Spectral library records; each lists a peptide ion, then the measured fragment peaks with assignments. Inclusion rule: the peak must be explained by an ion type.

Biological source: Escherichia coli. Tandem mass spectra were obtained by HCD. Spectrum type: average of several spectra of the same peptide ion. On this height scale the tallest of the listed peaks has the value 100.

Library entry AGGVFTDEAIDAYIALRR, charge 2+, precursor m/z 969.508
645.863 100 y11++
862.529 82 y7
175.119 43 y1
961.002 27 p-NH3++
257.161 23 a4
1076.500 20 b11
581.342 20 y10++
285.157 16 b4
827.436 13 y14++
136.076 12 imm. Y
848.380 12 b9
1763.903 12 b17
1489.767 11 y13-NH3
1073.612 10 y9-NH3
845.505 10 y7-NH3
905.476 10 y16++
1388.718 10 y12-NH3
186.088 9 b3
1144.645 9 y10-NH3
977.555 9 y8
636.857 8 y11-H2O++
1636.832 8 y14-NH3
1161.672 8 y10
777.342 8 b8
648.300 8 b7
498.317 7 y4-NH3
214.119 7 internal GGV
1273.695 7 y11-NH3
Est. probability: 0.99